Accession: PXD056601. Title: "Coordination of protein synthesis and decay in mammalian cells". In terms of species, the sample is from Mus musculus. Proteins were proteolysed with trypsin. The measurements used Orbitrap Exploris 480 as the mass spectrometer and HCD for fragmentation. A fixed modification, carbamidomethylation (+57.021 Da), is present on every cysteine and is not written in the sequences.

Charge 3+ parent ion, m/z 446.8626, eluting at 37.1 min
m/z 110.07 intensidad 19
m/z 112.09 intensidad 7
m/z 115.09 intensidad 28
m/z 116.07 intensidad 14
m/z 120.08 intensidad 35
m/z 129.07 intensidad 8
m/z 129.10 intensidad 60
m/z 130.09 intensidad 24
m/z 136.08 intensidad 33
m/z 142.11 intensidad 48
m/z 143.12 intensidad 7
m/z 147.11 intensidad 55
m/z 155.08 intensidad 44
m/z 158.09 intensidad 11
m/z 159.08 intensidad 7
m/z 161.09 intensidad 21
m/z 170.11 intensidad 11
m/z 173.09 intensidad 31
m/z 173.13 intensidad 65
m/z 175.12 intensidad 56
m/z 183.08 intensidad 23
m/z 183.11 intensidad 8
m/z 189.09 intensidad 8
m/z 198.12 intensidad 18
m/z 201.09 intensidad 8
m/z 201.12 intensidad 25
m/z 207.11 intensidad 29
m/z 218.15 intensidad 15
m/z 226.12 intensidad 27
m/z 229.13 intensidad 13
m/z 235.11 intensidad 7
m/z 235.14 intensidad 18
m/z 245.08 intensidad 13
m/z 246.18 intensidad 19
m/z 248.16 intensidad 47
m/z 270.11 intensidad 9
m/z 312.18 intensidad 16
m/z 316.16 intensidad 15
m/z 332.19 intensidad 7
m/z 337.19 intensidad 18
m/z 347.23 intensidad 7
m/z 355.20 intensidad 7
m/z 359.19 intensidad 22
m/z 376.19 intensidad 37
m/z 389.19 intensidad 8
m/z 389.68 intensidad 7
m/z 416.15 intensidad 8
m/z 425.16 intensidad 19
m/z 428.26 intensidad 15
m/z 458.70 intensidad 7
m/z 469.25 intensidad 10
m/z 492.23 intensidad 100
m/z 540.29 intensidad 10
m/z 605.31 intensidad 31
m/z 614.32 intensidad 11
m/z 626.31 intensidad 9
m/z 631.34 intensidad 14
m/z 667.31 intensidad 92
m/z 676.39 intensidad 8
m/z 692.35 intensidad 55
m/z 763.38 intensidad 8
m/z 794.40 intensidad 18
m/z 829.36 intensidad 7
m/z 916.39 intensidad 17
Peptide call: TSSFSCEAHNAK (confident)
Error: -0.8 ppm
Backbone bonds with an ion: 8 of 11
Source protein: Tyrosine-protein kinase receptor UFO (Axl, Q00993)
Protein's organism: Mus musculus
Measured neutral mass: 1337.566 Da
Order not fixed by the main ion series: T1-S2, S3-F4, C6-E7
Ions assigned: imm(H) = 110.07 | imm(F) = 120.08 | y1-H2O = 129.10 | y1-NH3 = 130.09 | y1 = 147.11 | a2 = 161.09 | b2 = 189.09 | y2-NH3 = 201.12 | y2 = 218.15 | y3 = 332.19 | y8²⁺ = 458.70 | y4 = 469.25 | y5 = 540.29 | y7 = 829.36 | y8 = 916.39